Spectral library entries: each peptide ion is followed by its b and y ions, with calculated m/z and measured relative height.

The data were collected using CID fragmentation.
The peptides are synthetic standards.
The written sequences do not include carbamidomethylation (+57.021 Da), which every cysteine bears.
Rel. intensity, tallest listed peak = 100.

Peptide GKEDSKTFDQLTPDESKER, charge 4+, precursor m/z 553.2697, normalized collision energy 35
158.087	1	b3^2
175.119	1	y1
186.124	6	b2
249.461	1	b7^3
255.124	1	y6^3
259.116	1	b5^2
260.148	10	y4^2
287.475	1	y7^3
298.484	1	b8^3
304.162	4	y2
321.158	1	y8^3
323.164	1	b6^2
324.669	5	y5^2
336.826	1	b9^3
373.688	1	b7^2
379.512	1	b10^3
382.183	1	y6^2
401.539	1	y10^3
417.207	1	b11^3
430.709	32	y7^2
432.257	4	y3
439.881	1	y11^3
447.222	2	b8^2
450.889	4	b12^3
481.233	12	y8^2
483.240	1	b13^3
504.735	15	b9^2
517.225	3	b5
519.289	8	y4
521.583	1	b14^3
537.775	5	y9^2
564.597	1	b15^3
568.765	2	b10^2
594.295	15	y15^3
601.804	12	y10^2
625.307	6	b11^2
632.638	18	y16^3
636.306	1	b17^3
645.320	6	b6
648.331	5	y5
659.318	12	y11^2
675.830	100	b12^2
679.320	2	b18^3
718.350	1	y18^3
724.357	1	b13^2
732.852	3	y12^2
746.368	1	b7
763.358	4	y6
781.870	14	b14^2
783.376	9	y13^2
846.392	8	b15^2
847.423	4	y14^2
860.411	28	y7
889.908	1	b16^2
890.939	1	y15^2
893.436	1	b8
948.453	1	y16^2
961.458	4	y8
1008.463	1	b9
1018.476	1	b18^2
1074.543	1	y9
1136.522	1	b10
1249.606	1	b11
1317.628	1	y11
1350.654	1	b12

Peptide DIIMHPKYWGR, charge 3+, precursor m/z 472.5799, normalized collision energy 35
175.119	1	y1
229.118	8	b2
232.140	1	y2
291.145	1	y4^2
342.202	2	b3
355.193	1	y5^2
403.719	5	y6^2
418.220	1	y3
418.228	1	b7^2
472.248	1	y7^2
499.760	1	b8^2
537.769	18	y8^2
581.283	1	y4
594.311	100	y9^2
610.302	1	b5
709.378	1	y5
806.431	2	y6
835.449	1	b7
943.490	1	y7

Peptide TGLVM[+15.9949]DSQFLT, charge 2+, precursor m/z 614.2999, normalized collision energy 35
233.150	8	y2
272.160	5	b3
371.229	6	b4
380.218	5	y3
508.277	5	y4
518.264	12	b5
595.309	5	y5
633.291	4	b6
710.336	5	y6
720.323	5	b7
848.382	19	b8
857.371	9	y7
956.439	1	y8
995.450	100	b9
1108.534	13	b10
1126.545	1	y10

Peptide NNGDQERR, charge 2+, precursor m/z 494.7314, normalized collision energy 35
175.119	56	y1
229.093	8	b2
286.115	29	b3
294.664	100	y4^2
331.220	69	y2
352.178	22	y5^2
380.688	30	y6^2
401.142	26	b4
407.676	15	b7^2
437.710	34	y7^2
460.263	22	y3
529.200	10	b5
588.321	45	y4
658.243	21	b6
703.348	7	y5
760.370	6	y6
814.344	37	b7
874.413	1	y7

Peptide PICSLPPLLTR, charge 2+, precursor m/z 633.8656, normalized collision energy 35
211.144	2	b2
276.167	1	y2
300.197	1	y5^2
348.724	1	y6^2
371.175	10	b3
389.251	2	y3
405.266	1	y7^2
458.207	5	b4
502.335	1	y4
528.797	7	y9^2
571.291	25	b5
585.339	2	y10^2
599.388	2	y5
668.344	1	b6
696.440	100	y6
765.396	1	b7
809.524	6	y7
878.480	1	b8
896.556	13	y8
991.565	1	b9
1056.587	17	y9
1092.612	1	b10
1169.671	1	y10

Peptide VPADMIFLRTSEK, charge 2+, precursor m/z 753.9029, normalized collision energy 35
268.166	3	b3
276.155	4	y2
363.187	4	y3
367.214	1	y6^2
383.193	16	b4
464.235	11	y4
497.290	3	y8^2
514.233	7	b5
522.289	5	b9^2
562.810	35	y9^2
616.329	10	b11^2
620.324	37	y10^2
620.336	37	y5
627.317	11	b6
655.842	19	y11^2
680.850	9	b12^2
704.369	100	y12^2
733.420	24	y6
774.385	4	b7
880.489	55	y7
887.470	7	b8
993.573	30	y8
1043.571	12	b9
1124.613	37	y9
1144.618	7	b10
1231.650	15	b11
1239.640	12	y10
1310.677	14	y11
1360.693	16	b12
1407.730	3	y12

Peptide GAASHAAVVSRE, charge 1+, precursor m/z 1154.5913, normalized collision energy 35
391.194	1	y3
424.194	4	b5
490.262	5	y4
495.231	24	b6
566.268	41	b7
589.330	5	y5
660.367	9	y6
665.337	100	b8
731.405	13	y7
764.405	86	b9
851.437	26	b10
868.464	23	y8
955.496	17	y9
1007.538	96	b11
1026.533	23	y10
1097.570	9	y11

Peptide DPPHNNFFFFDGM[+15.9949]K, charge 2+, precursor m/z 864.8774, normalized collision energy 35
294.148	1	y2
310.140	1	b3
351.170	1	y3
447.199	1	b4
454.205	1	y7^2
466.197	1	y4
485.214	1	b8^2
558.749	1	b9^2
561.242	1	b5
613.265	1	y5
632.283	1	b10^2
641.782	1	y10^2
675.284	1	b6
689.796	1	b11^2
718.307	1	b12^2
758.838	8	y12^2
760.333	3	y6
791.825	1	b13^2
807.364	100	y13^2
822.353	1	b7
907.402	1	y7
969.421	1	b8
1054.470	1	y8
1116.490	1	b9
1168.513	1	y9
1263.558	2	b10
1282.556	1	y10
1378.585	1	b11
1419.615	1	y11
1435.607	1	b12
1516.668	1	y12
1582.642	1	b13

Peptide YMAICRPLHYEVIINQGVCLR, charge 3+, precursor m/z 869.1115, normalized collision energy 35
274.155	1	y4^2
288.203	1	y2
295.111	2	b2
366.148	2	b3
398.186	1	b6^2
423.716	2	y7^2
448.234	10	y3
479.232	1	b4
480.258	1	y8^2
503.254	3	b8^2
547.302	7	y4
571.784	12	b9^2
586.334	2	y10^2
604.324	21	y5
639.263	5	b5
653.315	13	b10^2
717.836	48	b11^2
732.382	16	y6
732.387	16	y12^2
767.371	100	b12^2
795.364	6	b6
800.917	4	y13^2
823.913	83	b13^2
846.425	49	y7
857.459	15	y14^2
880.455	22	b14^2
937.476	24	b15^2
959.509	35	y8
984.036	3	y16^2
1001.505	32	b16^2
1005.501	5	b8
1072.593	25	y9
1079.550	30	b18^2
1120.593	7	y18^2
1142.560	8	b9
1156.112	10	y19^2
1159.566	6	b19^2
1171.662	10	y10
1216.108	4	b20^2
1221.632	2	y20^2
1300.704	6	y11
1305.623	1	b10
1434.666	1	b11
1463.767	3	y12
1533.734	2	b12
1646.818	1	b13
1759.902	1	b14

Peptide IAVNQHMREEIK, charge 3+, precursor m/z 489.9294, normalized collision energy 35
147.113	1	y1
185.128	6	b2
195.123	1	y3^2
259.645	1	y4^2
260.197	7	y2
284.197	1	b3
332.182	1	b6^2
337.695	1	y5^2
389.239	1	y3
397.703	1	b7^2
398.240	1	b4
403.215	1	y6^2
471.745	2	y7^2
475.753	1	b8^2
518.282	1	y4
526.298	1	b5
535.774	1	y8^2
540.274	1	b9^2
592.796	21	y9^2
604.796	29	b10^2
642.330	100	y10^2
661.338	3	b11^2
663.357	1	b6
674.383	1	y5
677.848	55	y11^2
794.398	1	b7
805.424	1	y6
942.483	1	y7
950.499	1	b8
1208.584	1	b10

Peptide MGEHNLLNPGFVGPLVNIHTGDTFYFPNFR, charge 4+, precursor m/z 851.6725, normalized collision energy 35
267.145	1	y4^2
285.110	1	b5^2
318.112	1	b3
322.187	1	y2
340.679	1	y5^2
398.195	1	b7^2
422.211	1	y6^2
436.230	1	y3
455.171	1	b4
455.216	1	b8^2
501.233	1	y12^3
503.742	1	b9^2
532.253	6	b10^2
533.283	8	y4
546.269	1	y8^2
569.214	1	b5
605.787	17	b11^2
647.660	5	y16^3
655.322	17	b12^2
680.011	21	y17^3
680.352	21	y5
682.298	2	b6
683.832	14	b13^2
699.018	5	y18^3
714.370	1	b20^3
732.359	6	b14^2
733.377	1	b21^3
751.347	2	y12^2
781.064	1	y20^3
788.901	2	b15^2
795.382	4	b7
800.071	2	y21^3
807.889	1	y13^2
832.422	19	y22^3
838.435	2	b16^2
843.415	7	y6
864.910	4	y14^2
870.436	2	y23^3
895.456	1	b17^2
908.131	1	y24^3
909.425	21	b8
914.444	5	y15^2
945.825	1	y25^3
951.998	1	b18^2
957.802	1	b26^3
970.986	1	y16^2
990.483	2	y7
1006.477	1	b9
1019.513	69	y17^2
1020.528	27	b19^2
1029.526	1	y27^3
1048.023	100	y18^2
1063.499	3	b10
1072.540	1	y28^3
1091.531	2	y8
1091.547	2	y29^3
1097.558	33	y19^2
1099.562	2	b21^2
1171.092	7	y20^2
1199.603	3	y21^2
1206.558	1	y9
1207.600	2	b23^2
1210.567	4	b11
1248.129	1	y22^2
1263.579	1	y10
1281.134	2	b24^2
1305.150	1	y23^2
1309.636	2	b12
1361.693	1	y24^2
1364.627	1	y11
1366.657	3	b13
1418.234	1	y25^2
1436.200	1	b26^2
1501.686	1	y12
1614.770	1	y13
1728.813	1	y14

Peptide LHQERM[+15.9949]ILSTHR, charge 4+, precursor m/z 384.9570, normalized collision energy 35
126.079	1	b2^2
138.413	1	y3^3
156.593	8	y2^2
175.119	10	y1
190.108	1	b3^2
205.119	2	y5^3
207.116	6	y3^2
222.122	1	b5^3
242.813	1	y6^3
250.632	5	y4^2
251.150	31	b2
271.134	3	b6^3
307.174	26	y5^2
308.829	2	b7^3
312.178	22	y2
343.859	4	y8^3
346.524	13	b8^3
363.716	3	y6^2
379.209	52	b3
386.873	1	y9^3
406.198	20	b6^2
409.217	3	b10^3
413.226	23	y3
429.559	38	y10^3
437.234	2	y7^2
454.903	10	b11^3
462.740	100	b7^2
475.246	93	y11^3
500.258	41	y4
508.251	5	b4
515.285	3	y8^2
519.282	24	b8^2
562.798	10	b9^2
579.806	1	y9^2
613.322	4	b10^2
613.342	4	y5
643.835	3	y10^2
664.353	1	b5
726.426	1	y6
811.388	1	b6
873.461	1	y7
924.472	1	b7

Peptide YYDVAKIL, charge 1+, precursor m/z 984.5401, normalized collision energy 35
327.134	1	b2
373.281	3	y3
442.161	10	b3
444.318	3	y4
541.229	6	b4
543.386	1	y5
612.266	19	b5
658.413	1	y6
740.361	13	b6
853.445	100	b7